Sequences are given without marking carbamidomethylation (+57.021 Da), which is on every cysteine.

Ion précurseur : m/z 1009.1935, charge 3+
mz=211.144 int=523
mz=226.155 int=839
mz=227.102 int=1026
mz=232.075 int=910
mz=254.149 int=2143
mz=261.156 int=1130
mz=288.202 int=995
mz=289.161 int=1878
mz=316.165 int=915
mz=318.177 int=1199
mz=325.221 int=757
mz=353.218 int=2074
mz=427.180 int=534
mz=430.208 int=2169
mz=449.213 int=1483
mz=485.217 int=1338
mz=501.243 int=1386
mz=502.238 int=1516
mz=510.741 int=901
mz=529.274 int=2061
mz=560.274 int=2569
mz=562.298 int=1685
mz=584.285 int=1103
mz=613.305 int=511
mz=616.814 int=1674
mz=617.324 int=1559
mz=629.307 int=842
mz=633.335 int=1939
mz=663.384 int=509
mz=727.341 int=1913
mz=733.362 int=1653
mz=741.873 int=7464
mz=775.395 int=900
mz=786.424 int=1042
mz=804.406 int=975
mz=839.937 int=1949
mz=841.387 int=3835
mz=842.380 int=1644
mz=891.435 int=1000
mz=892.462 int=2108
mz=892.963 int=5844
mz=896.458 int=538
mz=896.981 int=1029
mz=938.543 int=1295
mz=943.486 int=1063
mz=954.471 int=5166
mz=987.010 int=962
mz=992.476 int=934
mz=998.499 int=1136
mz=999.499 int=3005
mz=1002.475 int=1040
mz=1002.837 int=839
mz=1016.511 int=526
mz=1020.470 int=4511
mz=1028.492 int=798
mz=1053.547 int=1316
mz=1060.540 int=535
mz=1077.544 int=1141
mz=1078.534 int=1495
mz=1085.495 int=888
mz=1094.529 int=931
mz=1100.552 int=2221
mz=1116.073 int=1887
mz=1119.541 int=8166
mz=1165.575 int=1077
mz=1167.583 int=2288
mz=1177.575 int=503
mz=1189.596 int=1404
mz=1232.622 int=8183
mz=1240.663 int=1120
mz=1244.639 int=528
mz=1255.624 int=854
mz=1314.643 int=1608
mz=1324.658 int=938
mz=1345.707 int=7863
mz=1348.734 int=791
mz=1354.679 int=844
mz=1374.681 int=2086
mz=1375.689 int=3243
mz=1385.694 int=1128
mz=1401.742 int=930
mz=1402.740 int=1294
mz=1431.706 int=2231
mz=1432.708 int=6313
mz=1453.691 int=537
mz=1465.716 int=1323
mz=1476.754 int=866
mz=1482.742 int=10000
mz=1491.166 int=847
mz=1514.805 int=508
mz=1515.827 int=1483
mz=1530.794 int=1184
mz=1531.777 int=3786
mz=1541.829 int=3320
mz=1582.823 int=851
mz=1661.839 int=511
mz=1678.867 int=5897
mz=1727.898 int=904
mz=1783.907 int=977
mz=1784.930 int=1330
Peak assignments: y2 (261.156) | internal-PAF (316.165) | y3 (318.177) | internal-PAFN (430.208) | internal-PAFNV (529.274) | y6 (613.305) | b12 2+ (617.324) | y8 (727.341) | y15-NH3 2+ (733.362) | y15 2+ (741.873) | y17 2+ (839.937) | y9 (841.387) | b9 (892.462) | y10 (954.471) | y11 (1053.547) | y12 (1167.583) | y13 (1314.643) | b27-NH3 2+ (1345.707) | y14 (1385.694) | y15-NH3 (1465.716) | y15 (1482.742) | y17-NH3 (1661.839) | y17 (1678.867)
Candidates, best first:
* HIAQLAGNSDLILPVPAFNVINGGSHAGNK isolated at M+1	0.75
* HIAQLAGN[+0.9840]SDLILPVPAFNVINGGSHAGNK	0.05
* HIAQ[+0.9840]LAGNSDLILPVPAFNVINGGSHAGNK	0.05
Protein match: Gamma-enolase (ENO2, P09104) | Residues: 133-162

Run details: Organism of origin: Homo sapiens. Conditions of this sample: material: colon mucosal biopsy (sigmoid colon); clinical group: healthy; treatment: formalin-fixed paraffin-embedded; time: 0 min before stabilization; method: label-free nanoLC-MS/MS, Q Exactive Plus, positive HCD. Peptides were produced with trypsin as the protease. MS/MS fragmentation: HCD.